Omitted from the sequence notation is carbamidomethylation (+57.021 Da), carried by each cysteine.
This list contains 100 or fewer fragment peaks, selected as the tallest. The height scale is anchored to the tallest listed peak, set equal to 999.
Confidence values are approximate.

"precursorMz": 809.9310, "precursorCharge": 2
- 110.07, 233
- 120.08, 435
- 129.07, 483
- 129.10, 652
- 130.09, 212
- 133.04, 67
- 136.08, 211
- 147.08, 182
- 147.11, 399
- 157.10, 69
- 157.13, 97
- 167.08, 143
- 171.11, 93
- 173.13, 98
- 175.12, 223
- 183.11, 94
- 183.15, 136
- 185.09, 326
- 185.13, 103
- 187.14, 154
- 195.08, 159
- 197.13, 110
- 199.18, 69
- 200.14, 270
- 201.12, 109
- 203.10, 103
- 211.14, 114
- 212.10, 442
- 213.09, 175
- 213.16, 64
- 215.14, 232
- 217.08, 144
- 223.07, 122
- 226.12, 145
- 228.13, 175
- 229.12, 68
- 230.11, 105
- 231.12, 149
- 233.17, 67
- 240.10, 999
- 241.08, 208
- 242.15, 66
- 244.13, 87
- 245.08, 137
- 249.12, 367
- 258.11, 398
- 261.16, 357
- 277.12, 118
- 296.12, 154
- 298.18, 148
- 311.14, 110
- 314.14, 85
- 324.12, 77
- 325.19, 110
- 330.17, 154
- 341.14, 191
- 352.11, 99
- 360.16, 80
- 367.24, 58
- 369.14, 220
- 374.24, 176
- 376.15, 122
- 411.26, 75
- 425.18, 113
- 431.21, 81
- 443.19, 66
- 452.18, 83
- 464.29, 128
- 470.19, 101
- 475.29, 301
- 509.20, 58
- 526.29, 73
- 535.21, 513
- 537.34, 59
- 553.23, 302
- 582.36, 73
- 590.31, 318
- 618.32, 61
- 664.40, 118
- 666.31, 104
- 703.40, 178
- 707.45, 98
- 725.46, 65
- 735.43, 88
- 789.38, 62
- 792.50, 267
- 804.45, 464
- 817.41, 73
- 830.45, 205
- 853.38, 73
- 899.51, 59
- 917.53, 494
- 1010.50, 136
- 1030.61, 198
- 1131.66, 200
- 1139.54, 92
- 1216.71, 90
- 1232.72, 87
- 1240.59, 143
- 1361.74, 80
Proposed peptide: EQETTLLTLDTLNK 0.99
Modifications: none
Elemental formula: C69H119N17O27
Mass error: +0.8 ppm
Matched intensity: 37%
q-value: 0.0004
Neutral mass: 1617.847 Da
Order not fixed by the main ion series: E1-Q2, E3-T4
Ion assignments: 240.10 -> b2-18; 129.10 -> y1-18; 917.53 -> y8; 804.45 -> y7; 147.11 -> y1; 258.11 -> b2; 261.16 -> y2; 590.31 -> y5; 475.29 -> y4; 369.14 -> b3-18; 130.09 -> y1-17; 241.08 -> b2-17; 1131.66 -> y10; 1030.61 -> y9; 703.40 -> y6; 374.24 -> y3; 330.17 -> int(TLD); 230.11 -> a2; 470.19 -> b4-18; 244.13 -> y2-17; 431.21 -> int(TLDT); 1361.74 -> y12; 899.51 -> y8-18

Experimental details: Species listed for the study: Spodoptera frugiperda and Trichoplusia ni. Conditions of this sample: strain: Sf21; material: cells; extract: tryptic peptides, high pH reversed-phase prefractionated; method: MaxQuant Andromeda peak list, HCD FTMS. Protein cleavage by trypsin. Where isotope peaks gave a fragment's charge, it was converted to its singly charged m/z.